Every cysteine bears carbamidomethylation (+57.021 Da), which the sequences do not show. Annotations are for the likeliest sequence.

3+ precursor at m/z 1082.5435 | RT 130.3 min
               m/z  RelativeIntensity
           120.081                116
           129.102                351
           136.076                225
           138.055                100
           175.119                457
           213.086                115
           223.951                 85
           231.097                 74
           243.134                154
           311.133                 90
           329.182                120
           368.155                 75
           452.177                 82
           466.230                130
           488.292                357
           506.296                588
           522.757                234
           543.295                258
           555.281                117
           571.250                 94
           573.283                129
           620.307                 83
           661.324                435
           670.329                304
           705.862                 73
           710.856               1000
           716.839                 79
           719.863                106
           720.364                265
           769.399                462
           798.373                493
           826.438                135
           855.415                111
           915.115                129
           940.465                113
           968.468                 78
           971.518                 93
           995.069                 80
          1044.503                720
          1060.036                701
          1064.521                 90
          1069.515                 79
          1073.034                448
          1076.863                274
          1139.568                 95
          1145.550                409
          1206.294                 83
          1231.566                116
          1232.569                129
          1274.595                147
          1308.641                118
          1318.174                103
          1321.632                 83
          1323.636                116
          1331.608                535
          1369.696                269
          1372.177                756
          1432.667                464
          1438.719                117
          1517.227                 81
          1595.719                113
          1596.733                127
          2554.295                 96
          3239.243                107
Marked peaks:
120.081 → imm. F
136.076 → imm. Y
175.119 → y1
213.086 → a2
231.097 → internal-ET
243.134 → internal-IE
452.177 → b5
488.292 → y4
522.757 → y9²⁺
555.281 → b11²⁺
573.283 → y10²⁺
661.324 → b13-H2O²⁺
670.329 → b13²⁺
710.856 → b14-H2O²⁺
716.839 → y13²⁺
719.863 → b14²⁺
769.399 → b15²⁺
798.373 → b8
1044.503 → y9
1076.863 → precursor-NH3³⁺
1145.550 → y10
1274.595 → y11
1321.632 → b13-H2O
1331.608 → y12
1432.667 → y13
1438.719 → b14
1595.719 → y14
1596.733 → y14 M+1
Peptide call: (pyro)-QEGGPFKAPTIETVVLYTGETPSEQDQGKR [0.90]
Modifications: cyclisation to pyroglutamate on the N-terminus
Error: +6.1 ppm
Species: Homo sapiens
Order taken from the database: Q1-P5, F6-A8, P9-I11, E12-T13, P22-D26, Q27-K29

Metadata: The sample comes from Homo sapiens. Protease for the digest: trypsin. Dissociation method: HCD.